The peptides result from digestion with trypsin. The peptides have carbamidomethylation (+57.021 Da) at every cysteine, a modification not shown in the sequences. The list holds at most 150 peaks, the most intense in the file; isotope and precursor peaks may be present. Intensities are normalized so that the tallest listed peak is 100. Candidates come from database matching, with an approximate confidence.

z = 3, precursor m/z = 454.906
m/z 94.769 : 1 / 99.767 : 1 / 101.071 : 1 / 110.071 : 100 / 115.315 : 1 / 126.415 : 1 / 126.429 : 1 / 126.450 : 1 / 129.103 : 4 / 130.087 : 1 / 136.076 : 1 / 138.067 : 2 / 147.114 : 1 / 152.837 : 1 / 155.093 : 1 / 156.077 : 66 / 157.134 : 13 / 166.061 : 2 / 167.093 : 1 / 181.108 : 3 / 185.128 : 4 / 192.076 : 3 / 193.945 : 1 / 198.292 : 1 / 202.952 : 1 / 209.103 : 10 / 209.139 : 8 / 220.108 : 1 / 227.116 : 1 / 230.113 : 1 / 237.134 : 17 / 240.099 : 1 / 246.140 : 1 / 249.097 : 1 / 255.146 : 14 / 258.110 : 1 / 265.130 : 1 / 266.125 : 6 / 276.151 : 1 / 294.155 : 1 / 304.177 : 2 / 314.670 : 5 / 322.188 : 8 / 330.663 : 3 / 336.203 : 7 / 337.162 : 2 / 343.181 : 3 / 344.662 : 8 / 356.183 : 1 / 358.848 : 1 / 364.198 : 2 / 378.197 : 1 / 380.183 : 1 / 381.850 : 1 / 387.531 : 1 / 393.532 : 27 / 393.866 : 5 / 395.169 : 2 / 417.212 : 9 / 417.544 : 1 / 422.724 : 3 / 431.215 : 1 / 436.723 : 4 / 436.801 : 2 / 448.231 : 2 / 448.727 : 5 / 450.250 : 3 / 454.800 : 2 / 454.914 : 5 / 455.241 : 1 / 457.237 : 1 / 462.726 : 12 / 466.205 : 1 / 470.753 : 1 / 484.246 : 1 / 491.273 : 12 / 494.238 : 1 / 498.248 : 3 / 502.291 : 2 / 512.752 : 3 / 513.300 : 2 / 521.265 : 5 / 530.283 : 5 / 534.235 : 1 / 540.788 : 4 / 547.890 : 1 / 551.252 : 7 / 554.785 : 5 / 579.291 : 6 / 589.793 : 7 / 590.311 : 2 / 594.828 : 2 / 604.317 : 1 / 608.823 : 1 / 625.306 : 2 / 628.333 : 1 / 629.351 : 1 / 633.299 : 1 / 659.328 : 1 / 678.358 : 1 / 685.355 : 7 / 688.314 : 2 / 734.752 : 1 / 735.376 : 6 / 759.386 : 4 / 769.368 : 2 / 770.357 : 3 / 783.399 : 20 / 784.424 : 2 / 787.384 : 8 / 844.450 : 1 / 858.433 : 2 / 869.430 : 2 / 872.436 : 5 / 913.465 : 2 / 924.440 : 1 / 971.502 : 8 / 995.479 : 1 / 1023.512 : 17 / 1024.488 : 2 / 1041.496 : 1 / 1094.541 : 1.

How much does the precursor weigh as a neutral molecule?
1361.696 Da, calculated as (m/z − 1.00728) × 3.

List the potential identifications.
LAHQEVGHVHVH
Probability correct: 0.99

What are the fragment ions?
immonium H	110.071
y1	156.077
y10+++	393.532
y9-H2O	1023.512
y2-H2O	237.134
y2	255.146
a2	157.134
y4	491.273
int. AH	209.103
y11+++	417.212
b9	971.502
b3	322.188
y6	685.355
y10++	589.793
int. VHV	336.203
b5	579.291
b7	735.376
int. HQ	266.125
y9++	521.265
b8	872.436
y10+++ 13C	393.866
y5++	314.670
b10++	554.785
b8++	436.723
b2	185.128
int. AH-CO	181.108
y6++	343.181
b4	450.250
y9-NH3++	512.752
y8-H2O++	448.231
y9-NH3	1024.488
int. AHQ	337.162
y7	784.424
y8	913.465
int. HQE	395.169
b3-H2O	304.177
y1-H2O	138.067
int. GHVH	431.215
int. HQEV	494.238
y5	628.333
y11+++ 13C	417.544
b6	678.358
int. VGH	294.155
b11++	604.317
a8	844.450
y8++	457.237
int. QE-H2O	240.099
immonium Q	101.071
y4++	246.140
int. AHQE	466.205
int. QE	258.110
int. QE-CO	230.113